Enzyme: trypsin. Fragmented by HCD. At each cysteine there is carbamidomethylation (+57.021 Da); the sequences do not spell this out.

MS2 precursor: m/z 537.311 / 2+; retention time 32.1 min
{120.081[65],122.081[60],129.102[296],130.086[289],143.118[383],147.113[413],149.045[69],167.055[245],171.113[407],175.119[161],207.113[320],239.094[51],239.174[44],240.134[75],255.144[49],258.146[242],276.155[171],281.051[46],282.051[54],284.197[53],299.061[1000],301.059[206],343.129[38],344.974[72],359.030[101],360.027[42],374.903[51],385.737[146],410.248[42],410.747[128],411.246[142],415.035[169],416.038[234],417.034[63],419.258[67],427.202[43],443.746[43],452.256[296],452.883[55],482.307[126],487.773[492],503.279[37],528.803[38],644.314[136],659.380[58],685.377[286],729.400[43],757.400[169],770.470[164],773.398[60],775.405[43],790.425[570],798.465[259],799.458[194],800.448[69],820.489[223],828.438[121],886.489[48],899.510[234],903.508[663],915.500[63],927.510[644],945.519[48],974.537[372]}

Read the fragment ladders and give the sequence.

The precursor's neutral mass is 1072.607 Da, given m/z 537.311 and charge 2+.

y series from the C-terminal end, starting value H2O + H+ (19.018):
y1 147.113: +128.095 = K
y2 276.155: +129.042 = E
y4 503.279: +227.124 = possibly A + R, or L/I + N, or Q + V (order not shown)
y5 659.380: +156.101 = R
y6 790.425: +131.045 = M
y7 903.508: +113.083 = L/I
y8 974.537: +71.029 = A
Gap from the last y ion to MH+: 99.08 = V

Here is the b series, read from the N-terminus and starting from a proton (1.007):
b2 171.113: +170.106 = possibly A + V, or G + L/I (order not shown)
b3 284.197: +113.084 = L/I
b(n) 685.377: +401.180 = an unread stretch
b(n) 798.465: +113.088 = L/I
b(n) 927.510: +129.045 = E
From the final b ion to the full peptide (MH+, water subtracted): 128.09 = K

Between the cleavages of b 685.377 and y 503.279, by the precursor mass: 114.03 = N

VAIMRNIEK is the matched peptide, and its calculated mass is 1072.606 Da. Telling L from I takes more than these masses.

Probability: 99%
Marked peaks: y1-H2O at 129.102 | y1-NH3 at 130.086 | a2 at 143.118 | y1 at 147.113 | b2 at 171.113 | y2-H2O at 258.146 | y2 at 276.155 | b3 at 284.197 | y7-NH3++ at 443.746 | y7++ at 452.256 | y8++ at 487.773 | y4 at 503.279 | parent-NH3++ at 528.803 | y5 at 659.380 | b6 at 685.377 | a7 at 770.470 | y6-NH3 at 773.398 | y6 at 790.425 | b7 at 798.465 | y7-NH3 at 886.489 | a8 at 899.510 | y7 at 903.508 | b8 at 927.510 | y8 at 974.537